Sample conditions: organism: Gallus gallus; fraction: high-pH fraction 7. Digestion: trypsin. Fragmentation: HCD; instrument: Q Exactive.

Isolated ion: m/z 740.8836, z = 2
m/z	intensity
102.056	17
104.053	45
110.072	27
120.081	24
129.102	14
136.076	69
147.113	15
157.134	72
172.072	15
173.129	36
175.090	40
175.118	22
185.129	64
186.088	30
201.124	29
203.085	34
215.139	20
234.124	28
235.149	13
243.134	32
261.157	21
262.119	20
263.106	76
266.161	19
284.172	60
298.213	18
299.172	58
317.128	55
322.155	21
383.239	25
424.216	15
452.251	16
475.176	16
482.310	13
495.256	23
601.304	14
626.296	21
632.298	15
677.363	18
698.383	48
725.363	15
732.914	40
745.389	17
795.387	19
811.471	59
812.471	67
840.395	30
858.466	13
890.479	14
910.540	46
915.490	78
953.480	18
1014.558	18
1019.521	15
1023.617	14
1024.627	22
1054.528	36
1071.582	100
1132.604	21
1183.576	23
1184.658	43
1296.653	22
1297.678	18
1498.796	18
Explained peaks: 147.113 -> y1 +K; 261.157 -> y2 +N; 424.216 -> y3 +Y; 495.256 -> y4 +A; 626.296 -> y5 +M; 725.363 -> y6 +V; 840.395 -> y7 +D; 953.480 -> y8 +L; 1054.528 -> y9 +T; 1183.576 -> y10 +E; 1296.653 -> y11 +L; 185.129 -> b2 +AI; 298.213 -> b3 +L; 129.102 -> y1-H2O; 157.134 -> a2; 102.056 -> immonium E; 104.053 -> immonium M; 136.076 -> immonium Y
Interpretation: AILETLDVMAYNK
How sure: 90%
Modifications: none
Chemical formula: C66H109N15O21S
Theoretical neutral mass: 1479.7643 Da
Precursor mass error: -7.9 ppm
Bonds covered: 11 of 12